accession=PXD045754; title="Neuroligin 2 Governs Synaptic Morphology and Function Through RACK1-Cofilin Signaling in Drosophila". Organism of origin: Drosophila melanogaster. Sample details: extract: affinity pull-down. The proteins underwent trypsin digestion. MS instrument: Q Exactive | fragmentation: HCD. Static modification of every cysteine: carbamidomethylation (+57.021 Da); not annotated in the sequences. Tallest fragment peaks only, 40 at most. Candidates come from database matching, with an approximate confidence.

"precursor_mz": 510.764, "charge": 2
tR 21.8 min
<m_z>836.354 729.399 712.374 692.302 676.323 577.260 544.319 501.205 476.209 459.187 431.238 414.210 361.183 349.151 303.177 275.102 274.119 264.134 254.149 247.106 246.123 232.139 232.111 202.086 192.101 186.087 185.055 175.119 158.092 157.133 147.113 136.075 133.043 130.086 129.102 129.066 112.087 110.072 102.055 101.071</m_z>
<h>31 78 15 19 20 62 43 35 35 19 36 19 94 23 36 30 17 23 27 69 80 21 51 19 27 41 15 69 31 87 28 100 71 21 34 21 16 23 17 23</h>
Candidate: QYGQLQAGR
Estimated confidence: 99%
Mods: none
Molecular formula: C43H69N15O14
Calculated mass: 1019.5148 Da
Matched intensity: 38%
Bonds covered: 7 of 8
Protein: Terribly reduced optic lobes, isoform BD (trol, A0ACD4DAU3)
Location: 3733-3741
Organism: Drosophila melanogaster
Neutral mass: 1019.513 Da
Ions assigned: 136.08 (immonium Y) | 729.40 (y(7)) | 175.12 (y(1)) | 544.32 (y(5)) | 303.18 (y(3)) | 431.24 (y(4)) | 158.09 (y(1)-NH3) | 275.10 (b(2)-NH3) | 101.07 (a(1)) | 264.13 (a(2)) | 349.15 (b(3)) | 232.14 (y(2)) | 414.21 (y(4)-NH3) | 274.12 (b(2)-H2O) | 112.09 (immonium R-NH3) | 712.37 (y(7)-NH3)